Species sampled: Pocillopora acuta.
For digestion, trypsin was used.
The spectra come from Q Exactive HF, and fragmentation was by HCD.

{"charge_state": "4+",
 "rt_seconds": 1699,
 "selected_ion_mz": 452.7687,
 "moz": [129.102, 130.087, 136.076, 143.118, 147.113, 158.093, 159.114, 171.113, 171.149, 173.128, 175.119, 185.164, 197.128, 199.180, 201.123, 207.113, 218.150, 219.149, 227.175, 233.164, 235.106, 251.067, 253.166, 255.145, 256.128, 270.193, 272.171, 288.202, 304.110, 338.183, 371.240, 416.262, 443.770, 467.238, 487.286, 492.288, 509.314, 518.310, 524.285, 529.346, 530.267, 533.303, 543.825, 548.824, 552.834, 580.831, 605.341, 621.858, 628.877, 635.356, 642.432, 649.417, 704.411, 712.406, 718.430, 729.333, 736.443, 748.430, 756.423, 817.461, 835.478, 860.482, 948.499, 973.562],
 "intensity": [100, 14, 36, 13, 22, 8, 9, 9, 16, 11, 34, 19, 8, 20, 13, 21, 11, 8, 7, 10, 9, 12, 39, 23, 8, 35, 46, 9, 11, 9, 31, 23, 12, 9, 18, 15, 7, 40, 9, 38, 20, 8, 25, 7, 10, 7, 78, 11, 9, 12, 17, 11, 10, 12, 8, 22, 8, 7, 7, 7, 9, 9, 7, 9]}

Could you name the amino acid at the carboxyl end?
Arginine, R.

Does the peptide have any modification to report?
None.

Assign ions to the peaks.
y1 +R at 175.119, y2 +P at 272.171, y3 +V at 371.240, y4 +F at 518.310, y5 +S at 605.341, y6 +V at 704.411, b2 +LR at 270.193, b6 at 649.417, b10++ at 509.314, b11++ +S at 552.834, y1-NH3 at 158.093, y2-NH3 at 255.145, y14-H2O++ at 712.406, b2-NH3 at 253.166, b9-H2O++ at 443.770, b11-H2O++ at 543.825, int PGT at 256.128

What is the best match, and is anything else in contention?
LRPGPKPGTISVSFVPR (99%)

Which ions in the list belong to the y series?
y1, y2, y3, y4, y5 and y6.